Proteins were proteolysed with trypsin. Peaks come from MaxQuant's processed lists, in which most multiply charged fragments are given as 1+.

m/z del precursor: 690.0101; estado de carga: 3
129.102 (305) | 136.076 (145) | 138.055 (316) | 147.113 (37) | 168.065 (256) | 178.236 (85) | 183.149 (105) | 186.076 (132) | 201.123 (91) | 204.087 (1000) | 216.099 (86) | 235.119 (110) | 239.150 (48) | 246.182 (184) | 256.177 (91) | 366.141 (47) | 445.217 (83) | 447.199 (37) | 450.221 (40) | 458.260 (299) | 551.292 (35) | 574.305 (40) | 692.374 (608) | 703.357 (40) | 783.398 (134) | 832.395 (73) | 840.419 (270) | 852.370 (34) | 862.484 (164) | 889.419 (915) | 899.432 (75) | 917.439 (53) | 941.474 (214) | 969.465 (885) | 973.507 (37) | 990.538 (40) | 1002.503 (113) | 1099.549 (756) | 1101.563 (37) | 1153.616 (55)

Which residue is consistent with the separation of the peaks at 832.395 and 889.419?
The residue matching the gap of 57.024 is glycine (G), residue mass 57.021.

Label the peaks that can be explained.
{"y4": 574.305, "y5": 703.357, "y6": 832.395, "y7": 889.419, "y7++": 445.217, "y8": 1002.503, "y9": 1099.549, "b2": 256.177, "b7": 783.398, "b8": 840.419, "b9": 969.465, "b2-NH3": 239.150, "a9": 941.474, "immonium Y": 136.076}

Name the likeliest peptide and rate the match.
- VRPLDSDGEPIGEEHYVR (99%)

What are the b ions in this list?
b2, b7, b8 and b9.